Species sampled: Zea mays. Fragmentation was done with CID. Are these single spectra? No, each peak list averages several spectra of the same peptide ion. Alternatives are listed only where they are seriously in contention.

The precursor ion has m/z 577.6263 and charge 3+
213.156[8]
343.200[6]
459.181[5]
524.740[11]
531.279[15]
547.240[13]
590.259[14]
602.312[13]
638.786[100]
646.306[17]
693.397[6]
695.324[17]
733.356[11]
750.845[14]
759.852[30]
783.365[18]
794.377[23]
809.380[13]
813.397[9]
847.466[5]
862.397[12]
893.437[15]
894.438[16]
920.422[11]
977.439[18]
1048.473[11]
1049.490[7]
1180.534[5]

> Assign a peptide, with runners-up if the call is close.
IVELPMAGHHVQEDR, 0.99

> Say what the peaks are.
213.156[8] [b2]
343.200[6] [n/a]
459.181[5] [n/a]
524.740[11] [y9^2]
531.279[15] [n/a]
547.240[13] [y4]
590.259[14] [y10^2]
602.312[13] [n/a]
638.786[100] [y11^2]
646.306[17] [y5]
693.397[6] [n/a]
695.324[17] [y12^2]
733.356[11] [n/a]
750.845[14] [y13-H2O^2]
759.852[30] [y13^2]
783.365[18] [y6]
794.377[23] [n/a]
809.380[13] [y14^2]
813.397[9] [n/a]
847.466[5] [n/a]
862.397[12] [n/a]
893.437[15] [n/a]
894.438[16] [n/a]
920.422[11] [y7]
977.439[18] [y8]
1048.473[11] [y9]
1049.490[7] [y9 iso1]
1180.534[5] [n/a]

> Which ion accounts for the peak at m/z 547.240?
m/z: 547.240 | Ion: y4 | Description: the last 4 residues (QEDR), charge 1+

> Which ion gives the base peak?
The peak at m/z 638.786 is y11^2: the last 11 residues (PMAGHHVQEDR), charge 2+.

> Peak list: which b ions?
b2.